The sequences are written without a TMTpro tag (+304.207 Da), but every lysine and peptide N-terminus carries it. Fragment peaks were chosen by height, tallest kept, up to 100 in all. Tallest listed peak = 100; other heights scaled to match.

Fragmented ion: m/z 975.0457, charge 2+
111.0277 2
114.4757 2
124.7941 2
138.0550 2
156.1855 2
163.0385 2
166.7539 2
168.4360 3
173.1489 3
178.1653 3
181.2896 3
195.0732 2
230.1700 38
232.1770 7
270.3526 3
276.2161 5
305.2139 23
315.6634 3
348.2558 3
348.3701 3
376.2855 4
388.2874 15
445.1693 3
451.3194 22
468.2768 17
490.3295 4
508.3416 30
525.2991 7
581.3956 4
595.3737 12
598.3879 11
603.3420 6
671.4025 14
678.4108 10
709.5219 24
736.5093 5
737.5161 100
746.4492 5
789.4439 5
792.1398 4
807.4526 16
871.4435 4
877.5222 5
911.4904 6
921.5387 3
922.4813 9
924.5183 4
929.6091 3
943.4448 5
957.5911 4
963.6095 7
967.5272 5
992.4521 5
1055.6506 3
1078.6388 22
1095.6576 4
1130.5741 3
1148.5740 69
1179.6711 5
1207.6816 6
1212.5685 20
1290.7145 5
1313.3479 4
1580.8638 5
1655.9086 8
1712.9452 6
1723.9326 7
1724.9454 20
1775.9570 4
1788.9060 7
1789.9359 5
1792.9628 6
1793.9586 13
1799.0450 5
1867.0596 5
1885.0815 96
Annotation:
451.3194 → y1
508.3416 → y2
595.3737 → y3
871.4435 → y5
1212.5685 → y8
737.5161 → b1
963.6095 → b3
1078.6388 → b4
1207.6816 → b5
490.3295 → y2-H2O
678.4108 → y4-CH4SO
807.4526 → y5-CH4SO
922.4813 → y6-CH4SO
1148.5740 → y8-CH4SO
1290.7145 → b6-CH4SO
709.5219 → a1
305.2139 → intact tag
Interpretation: KPEDEM(ox)SGK
Certainty: almost certain, 99%
Mods: oxidation on M6; Error: +0.6 ppm; Intensity explained: 47%; Cleavages seen: 7 of 8; From protein: LIM and calponin homology domains-containing protein 1 (Limch1, Q3UH68); Residues: 697-705

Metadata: Taxon: Mus musculus. Sample details: strain: C57BL/6J; genotype: wild type; mixed in run: ages 6, 15, 24 and 30 months. The peptides result from digestion with trypsin. Acquisition instrument: Orbitrap Fusion Lumos.